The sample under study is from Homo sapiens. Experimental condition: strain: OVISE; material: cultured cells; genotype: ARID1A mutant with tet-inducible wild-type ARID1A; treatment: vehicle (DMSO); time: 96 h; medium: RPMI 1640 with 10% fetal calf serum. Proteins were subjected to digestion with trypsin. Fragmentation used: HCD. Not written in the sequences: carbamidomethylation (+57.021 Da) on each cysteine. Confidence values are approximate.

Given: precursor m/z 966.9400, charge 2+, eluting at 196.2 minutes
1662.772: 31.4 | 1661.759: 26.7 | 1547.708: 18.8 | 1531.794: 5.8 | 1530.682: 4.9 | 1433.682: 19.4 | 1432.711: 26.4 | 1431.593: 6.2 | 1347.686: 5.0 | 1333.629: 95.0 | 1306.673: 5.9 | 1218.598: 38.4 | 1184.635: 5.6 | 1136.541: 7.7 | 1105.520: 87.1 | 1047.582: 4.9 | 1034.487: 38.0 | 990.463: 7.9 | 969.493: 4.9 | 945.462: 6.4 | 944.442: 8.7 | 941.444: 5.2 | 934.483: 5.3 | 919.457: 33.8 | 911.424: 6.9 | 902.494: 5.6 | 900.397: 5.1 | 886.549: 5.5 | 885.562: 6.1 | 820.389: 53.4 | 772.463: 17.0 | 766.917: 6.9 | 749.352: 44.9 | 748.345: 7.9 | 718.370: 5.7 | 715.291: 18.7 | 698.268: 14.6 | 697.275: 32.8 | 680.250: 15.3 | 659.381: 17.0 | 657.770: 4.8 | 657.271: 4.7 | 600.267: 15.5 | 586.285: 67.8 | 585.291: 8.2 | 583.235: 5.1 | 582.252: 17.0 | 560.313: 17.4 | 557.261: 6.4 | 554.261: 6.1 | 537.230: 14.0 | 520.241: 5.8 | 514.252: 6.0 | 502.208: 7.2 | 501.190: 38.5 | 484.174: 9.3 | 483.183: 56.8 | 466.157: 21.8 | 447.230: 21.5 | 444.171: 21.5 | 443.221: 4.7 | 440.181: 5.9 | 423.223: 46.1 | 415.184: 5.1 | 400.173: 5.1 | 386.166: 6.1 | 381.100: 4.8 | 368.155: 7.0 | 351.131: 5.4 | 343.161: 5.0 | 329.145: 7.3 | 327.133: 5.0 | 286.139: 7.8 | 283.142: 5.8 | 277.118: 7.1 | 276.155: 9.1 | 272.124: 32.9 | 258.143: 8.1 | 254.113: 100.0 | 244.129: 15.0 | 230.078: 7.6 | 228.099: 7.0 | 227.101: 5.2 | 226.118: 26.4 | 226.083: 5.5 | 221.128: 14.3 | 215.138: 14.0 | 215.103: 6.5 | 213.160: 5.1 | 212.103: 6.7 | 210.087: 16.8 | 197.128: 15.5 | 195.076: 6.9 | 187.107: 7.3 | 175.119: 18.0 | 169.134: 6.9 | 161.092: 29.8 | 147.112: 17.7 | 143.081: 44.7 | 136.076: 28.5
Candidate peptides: {"(+42.01)-TQNDVDIADVAYYFEK": "99%"}
Elemental formula: C87H125N19O31 | Calculated mass: 1931.8789 Da | Protein: Epithelial cell adhesion molecule (EPCAM, P16422) | Residues: 203-218 | Stretches of unproven order: T1-Q2
Matched peaks: 136.076: Y immonium, 147.112: y1, 187.107: int(DV-CO), 215.103: int(DV), 230.078: int(ND), 244.129: a2, 254.113: b2-H2O, 258.143: y2-H2O, 272.124: b2, 276.155: y2, 277.118: int(FE), 286.139: int(ADV), 327.133: int(YY), 329.145: int(NDV), 368.155: b3-H2O, 386.166: b3, 415.184: int(DIAD), 423.223: y3, 440.181: int(YFE), 444.171: int(NDVD), 483.183: b4-H2O, 484.174: b4-NH3, 501.190: b4, 582.252: b5-H2O, 583.235: b5-NH3, 586.285: y4, 600.267: b5, 697.275: b6-H2O, 698.268: b6-NH3, 715.291: b6, 749.352: y5, 820.389: y6, 919.457: y7, 1034.487: y8, 1105.520: y9, 1218.598: y10, 1333.629: y11, 1432.711: y12, 1530.682: y13-NH3, 1547.708: y13, 1661.759: y14, 1662.772: y14 13C